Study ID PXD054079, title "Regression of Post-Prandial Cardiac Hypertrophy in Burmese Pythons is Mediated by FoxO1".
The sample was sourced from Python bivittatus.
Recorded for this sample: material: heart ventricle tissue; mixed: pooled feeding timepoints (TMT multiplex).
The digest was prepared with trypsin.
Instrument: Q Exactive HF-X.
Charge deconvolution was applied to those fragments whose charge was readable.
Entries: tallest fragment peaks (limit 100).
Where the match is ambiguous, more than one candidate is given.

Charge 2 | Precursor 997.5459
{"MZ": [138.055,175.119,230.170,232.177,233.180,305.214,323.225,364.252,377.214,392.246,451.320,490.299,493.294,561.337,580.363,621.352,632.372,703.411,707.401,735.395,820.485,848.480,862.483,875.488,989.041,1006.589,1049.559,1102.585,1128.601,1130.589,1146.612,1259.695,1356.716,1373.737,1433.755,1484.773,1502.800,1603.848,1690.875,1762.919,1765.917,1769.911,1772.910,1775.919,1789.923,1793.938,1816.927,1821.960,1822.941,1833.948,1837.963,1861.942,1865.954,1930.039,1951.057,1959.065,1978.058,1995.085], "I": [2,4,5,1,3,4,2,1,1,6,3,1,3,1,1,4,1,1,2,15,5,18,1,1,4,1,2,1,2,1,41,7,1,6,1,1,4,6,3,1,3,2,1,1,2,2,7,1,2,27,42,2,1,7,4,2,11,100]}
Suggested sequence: (+304.21)-STQNLPSTSAAAALTTR
How sure: 99%
Modified residues: a TMTpro tag on the N-terminus
Chemical formula: C77[13C]7H145N23[15N]2O30
Calculated monoisotopic mass: 1993.0765 Da
Error: +0.4 ppm
Matched intensity: 34%
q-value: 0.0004
Organism: Python bivittatus
Order taken from the database: S7-A10
Annotation: 175.12 -> y1 | 305.21 -> tag ion | 364.25 -> a1 | 377.21 -> y3 | 392.25 -> b1 | 490.30 -> y4 | 493.29 -> b2 | 561.34 -> y5 | 621.35 -> b3 | 632.37 -> y6 | 703.41 -> y7 | 707.40 -> a4 | 735.40 -> b4 | 820.49 -> a5 | 848.48 -> b5 | 989.04 -> parent-NH3(2+) | 1049.56 -> y11 | 1128.60 -> y12-H2O | 1146.61 -> y12 | 1259.70 -> y13 | 1356.72 -> y14-NH3 | 1373.74 -> y14 | 1433.76 -> b12 | 1484.77 -> y15-NH3